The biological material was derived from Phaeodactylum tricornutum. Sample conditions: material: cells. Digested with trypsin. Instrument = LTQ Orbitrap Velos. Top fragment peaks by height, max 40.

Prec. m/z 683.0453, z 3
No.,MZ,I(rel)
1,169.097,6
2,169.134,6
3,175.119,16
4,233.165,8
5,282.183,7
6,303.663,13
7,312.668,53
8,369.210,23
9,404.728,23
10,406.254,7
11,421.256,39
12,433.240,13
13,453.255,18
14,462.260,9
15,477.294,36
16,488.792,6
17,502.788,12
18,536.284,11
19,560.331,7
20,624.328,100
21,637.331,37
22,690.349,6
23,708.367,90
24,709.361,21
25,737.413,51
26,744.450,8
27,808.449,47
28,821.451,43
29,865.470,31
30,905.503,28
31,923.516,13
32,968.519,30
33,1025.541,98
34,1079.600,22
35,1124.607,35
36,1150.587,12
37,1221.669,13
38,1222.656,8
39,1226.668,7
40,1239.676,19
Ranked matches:
- [+304.2054]-TAM[+31.9898]LAVVGFIATDFVR (strong)
Mods: an iTRAQ 8-plex tag on the N-terminus and dioxidation on M3
Molecular formula: C86[13C]7H151N22[15N]O26S
Calculated monoisotopic mass: 2046.1127 Da
Matched intensity: 50%
Source protein: Protein fucoxanthin chlorophyll a/c protein (PTTT1_LOCUS15975, A0A8J9X5E0)
Location: 76-91
Taxon: Phaeodactylum tricornutum
What each peak is: {"y1": 175.119, "y3": 421.256, "b2": 477.294, "y4": 536.284, "y5": 637.331, "y6-H2O": 690.349, "y6": 708.367, "y7": 821.451, "b6-H2O": 905.503, "b6": 923.516, "y8": 968.519, "y9": 1025.541, "b8": 1079.600, "y10": 1124.607, "b9": 1226.668}